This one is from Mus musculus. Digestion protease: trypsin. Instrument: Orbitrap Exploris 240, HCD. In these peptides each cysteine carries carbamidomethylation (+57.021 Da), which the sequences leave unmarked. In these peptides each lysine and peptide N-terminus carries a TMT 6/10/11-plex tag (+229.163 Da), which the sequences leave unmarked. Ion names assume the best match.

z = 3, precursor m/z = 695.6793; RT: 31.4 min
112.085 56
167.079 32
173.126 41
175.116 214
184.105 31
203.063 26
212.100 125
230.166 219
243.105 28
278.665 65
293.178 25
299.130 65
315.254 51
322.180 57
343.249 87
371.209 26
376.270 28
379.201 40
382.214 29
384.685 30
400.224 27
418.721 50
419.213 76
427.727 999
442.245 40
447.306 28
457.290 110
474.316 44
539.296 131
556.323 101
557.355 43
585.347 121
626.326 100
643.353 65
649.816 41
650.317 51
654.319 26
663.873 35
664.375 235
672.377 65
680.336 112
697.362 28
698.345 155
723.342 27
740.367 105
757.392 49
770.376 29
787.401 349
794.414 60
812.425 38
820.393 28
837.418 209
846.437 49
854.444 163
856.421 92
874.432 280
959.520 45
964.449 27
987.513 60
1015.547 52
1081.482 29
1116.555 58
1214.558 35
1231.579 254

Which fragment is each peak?
112.085 -> Imm-R-NH3, 175.116 -> y1+, 184.105 -> int(PN-CO), 203.063 -> int(SD), 212.100 -> int(PN), 230.166 -> whole tag, 243.105 -> int(NQ), 278.665 -> y5++, 299.130 -> int(PNS), 315.254 -> a1+, 322.180 -> y6++, 343.249 -> b1+, 371.209 -> y3-NH3+, 379.201 -> y7++, 382.214 -> int(PAGR), 418.721 -> y8-H2O++, 419.213 -> y8-NH3++, 427.727 -> y8++, 442.245 -> y4-NH3+, 457.290 -> b2+, 539.296 -> y5-NH3+, 556.323 -> y5+, 557.355 -> a3+, 585.347 -> b3+, 626.326 -> y6-NH3+, 643.353 -> y6+, 649.816 -> y12++, 650.317 -> y12++ iso1, 672.377 -> b4+, 740.367 -> y7-NH3+, 757.392 -> y7+, 770.376 -> b5-NH3+, 787.401 -> b5+, 837.418 -> y8-NH3+, 846.437 -> a6+, 854.444 -> y8+, 856.421 -> b6-H2O+, 874.432 -> b6+, 959.520 -> a7+, 987.513 -> b7+, 1081.482 -> y10-NH3+, 1116.555 -> b8+, 1214.558 -> b9-NH3+, 1231.579 -> b9+

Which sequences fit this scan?
LNQSDSIEDPNSPAGRR
Conf.: firm, 99%

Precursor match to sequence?
-13.8 ppm, based on a calculated m/z of 695.6889.